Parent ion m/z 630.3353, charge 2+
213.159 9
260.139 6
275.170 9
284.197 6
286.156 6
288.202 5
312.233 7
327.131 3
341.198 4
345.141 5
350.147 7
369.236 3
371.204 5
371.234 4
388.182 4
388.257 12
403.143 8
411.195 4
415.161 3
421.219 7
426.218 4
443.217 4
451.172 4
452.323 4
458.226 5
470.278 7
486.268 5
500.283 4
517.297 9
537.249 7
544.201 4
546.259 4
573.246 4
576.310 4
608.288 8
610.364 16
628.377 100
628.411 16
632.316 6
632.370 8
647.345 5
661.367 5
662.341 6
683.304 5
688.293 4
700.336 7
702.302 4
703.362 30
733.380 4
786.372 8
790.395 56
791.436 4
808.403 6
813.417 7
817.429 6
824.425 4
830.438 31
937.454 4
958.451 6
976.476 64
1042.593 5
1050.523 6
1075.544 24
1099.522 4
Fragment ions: 275.170: y3, 284.197: b3, 371.234: y4-NH3, 388.257: y4, 403.143: int. SGEE, 470.278: b4, 517.297: y5, 703.362: y7, 790.395: y8, 976.476: y9, 1075.544: y10
Proposed peptide: AIVWSGEELGAK (confidence 99%)
Modifications: none
Molecular formula: C57H90N14O18
Calculated mass: 1258.6558 Da
Mass error: +0.2 ppm
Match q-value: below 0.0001

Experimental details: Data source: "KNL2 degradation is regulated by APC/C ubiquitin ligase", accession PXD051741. Species: Arabidopsis thaliana. The sample: extract: IgG bead affinity purification, in-gel tryptic digest. Cleavage enzyme: trypsin. Instrument for these spectra: maXis.